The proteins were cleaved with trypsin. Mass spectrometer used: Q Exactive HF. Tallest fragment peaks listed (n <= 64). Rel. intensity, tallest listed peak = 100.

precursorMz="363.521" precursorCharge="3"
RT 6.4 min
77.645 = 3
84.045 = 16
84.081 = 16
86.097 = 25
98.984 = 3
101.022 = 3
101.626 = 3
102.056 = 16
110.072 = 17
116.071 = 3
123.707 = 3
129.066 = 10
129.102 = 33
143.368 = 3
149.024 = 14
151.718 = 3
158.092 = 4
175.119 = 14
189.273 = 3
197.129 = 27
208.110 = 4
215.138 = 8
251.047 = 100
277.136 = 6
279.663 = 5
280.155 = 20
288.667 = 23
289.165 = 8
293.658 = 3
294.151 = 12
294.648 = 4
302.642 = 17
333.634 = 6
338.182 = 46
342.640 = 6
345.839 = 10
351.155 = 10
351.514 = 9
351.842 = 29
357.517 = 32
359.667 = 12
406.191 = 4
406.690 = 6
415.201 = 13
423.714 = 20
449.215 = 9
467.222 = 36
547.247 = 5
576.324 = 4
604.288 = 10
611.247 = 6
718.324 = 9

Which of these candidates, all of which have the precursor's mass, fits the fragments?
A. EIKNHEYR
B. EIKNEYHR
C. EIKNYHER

Best fit: A
Matched b and y ions by option: 8 for A, 6 for B and 6 for C.

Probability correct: 99%
Fragment ions:
ion	m/z
immonium E-H2O	84.045
immonium K-NH3	84.081
immonium L/I	86.097
a(1)	102.056
immonium H	110.072
y(1)-NH3	158.092
y(1)	175.119
a(2)	215.138
y(4)^2+	302.642
y(2)	338.182
y(5)-NH3^2+	351.155
prec-H2O^3+	357.517
y(5)^2+	359.667
y(6)-NH3^2+	415.201
y(6)^2+	423.714
y(3)-H2O	449.215
y(3)	467.222
y(4)	604.288
y(5)	718.324